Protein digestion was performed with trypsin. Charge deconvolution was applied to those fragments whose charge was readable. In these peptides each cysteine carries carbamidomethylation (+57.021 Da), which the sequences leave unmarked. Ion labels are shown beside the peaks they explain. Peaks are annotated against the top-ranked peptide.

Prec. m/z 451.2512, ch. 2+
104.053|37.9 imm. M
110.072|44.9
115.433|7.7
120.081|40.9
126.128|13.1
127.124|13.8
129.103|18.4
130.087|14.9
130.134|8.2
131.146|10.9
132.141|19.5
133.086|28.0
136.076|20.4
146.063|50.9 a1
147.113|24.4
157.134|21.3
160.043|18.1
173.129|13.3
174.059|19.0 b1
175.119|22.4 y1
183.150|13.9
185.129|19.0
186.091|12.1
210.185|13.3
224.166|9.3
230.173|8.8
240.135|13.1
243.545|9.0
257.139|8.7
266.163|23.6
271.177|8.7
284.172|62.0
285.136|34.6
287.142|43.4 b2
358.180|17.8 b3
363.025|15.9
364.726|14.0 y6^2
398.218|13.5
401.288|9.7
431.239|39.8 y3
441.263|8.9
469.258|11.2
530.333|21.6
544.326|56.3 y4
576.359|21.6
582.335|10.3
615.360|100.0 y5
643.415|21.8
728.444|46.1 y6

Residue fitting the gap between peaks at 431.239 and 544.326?
The interval measures 113.087 and matches leucine or isoleucine (L/I), residue mass 113.084.

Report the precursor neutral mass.
It is 900.488 Da, since (m/z − 1.00728) × 2 gives that value.

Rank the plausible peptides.
1) [Acetyl]-MLALQQR [0.95]

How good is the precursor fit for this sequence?
Calculated m/z 451.2498 implies an error of +3.0 ppm.

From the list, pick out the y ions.
y1, y3, y4, y5 and y6.

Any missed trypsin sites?
The peptide contains none.

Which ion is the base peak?
Assignment for m/z 615.360: y5, i.e. the last 5 residues (ALQQR), charge 1+.